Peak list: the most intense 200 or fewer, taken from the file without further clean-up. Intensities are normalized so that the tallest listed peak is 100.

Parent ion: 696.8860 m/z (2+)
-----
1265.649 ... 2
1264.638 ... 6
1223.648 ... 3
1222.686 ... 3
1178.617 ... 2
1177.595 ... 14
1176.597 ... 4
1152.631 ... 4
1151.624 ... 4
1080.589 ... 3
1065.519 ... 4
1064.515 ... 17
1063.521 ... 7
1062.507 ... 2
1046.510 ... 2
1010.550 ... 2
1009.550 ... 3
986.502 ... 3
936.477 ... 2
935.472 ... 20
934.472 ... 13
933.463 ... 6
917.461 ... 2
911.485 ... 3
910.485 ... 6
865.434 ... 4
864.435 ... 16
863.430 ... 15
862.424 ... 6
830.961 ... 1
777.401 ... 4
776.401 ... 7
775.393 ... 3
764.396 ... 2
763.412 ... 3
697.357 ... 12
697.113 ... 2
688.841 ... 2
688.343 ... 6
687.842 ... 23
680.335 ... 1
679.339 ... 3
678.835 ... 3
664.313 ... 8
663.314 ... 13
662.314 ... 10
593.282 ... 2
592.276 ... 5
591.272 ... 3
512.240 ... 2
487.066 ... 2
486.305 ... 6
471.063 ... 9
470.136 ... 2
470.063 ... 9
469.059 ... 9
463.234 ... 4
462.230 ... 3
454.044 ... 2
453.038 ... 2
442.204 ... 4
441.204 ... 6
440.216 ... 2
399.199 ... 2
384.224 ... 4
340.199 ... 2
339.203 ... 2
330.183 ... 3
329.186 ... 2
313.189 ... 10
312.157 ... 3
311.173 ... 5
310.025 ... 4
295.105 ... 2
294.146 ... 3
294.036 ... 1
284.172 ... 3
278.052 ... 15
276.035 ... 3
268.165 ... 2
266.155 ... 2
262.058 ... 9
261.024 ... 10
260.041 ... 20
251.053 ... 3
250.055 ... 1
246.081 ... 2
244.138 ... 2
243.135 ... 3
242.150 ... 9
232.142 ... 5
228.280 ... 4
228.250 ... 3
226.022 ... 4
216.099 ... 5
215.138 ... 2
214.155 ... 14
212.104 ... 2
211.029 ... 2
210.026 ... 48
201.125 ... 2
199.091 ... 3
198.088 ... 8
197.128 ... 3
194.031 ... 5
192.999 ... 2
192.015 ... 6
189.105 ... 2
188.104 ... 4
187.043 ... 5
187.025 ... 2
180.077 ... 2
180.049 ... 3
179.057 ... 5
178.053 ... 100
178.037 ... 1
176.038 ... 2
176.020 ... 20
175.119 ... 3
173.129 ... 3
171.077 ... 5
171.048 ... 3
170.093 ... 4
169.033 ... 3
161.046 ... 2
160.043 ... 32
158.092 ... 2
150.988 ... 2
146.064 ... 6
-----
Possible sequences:
* (+57.02)-LAAAVFYNPNKK (speculative)
Measured neutral mass: 1391.757 Da
Peak labels: 214.155 (a2) | 313.189 (b3) | 242.150 (b2) | 486.305 (y4) | 910.485 (y7) | 384.224 (b4) | 1152.631 (y10 isotope) | 1151.624 (y10) | 1080.589 (y9) | 911.485 (y7 isotope) | 763.412 (y6) | 1009.550 (y8) | 1010.550 (y8 isotope)

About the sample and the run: Sample species: Temnothorax nylanderi. The peptides come from proteins digested with trypsin. Peptides were fragmented with HCD and the spectra were recorded on Q Exactive HF.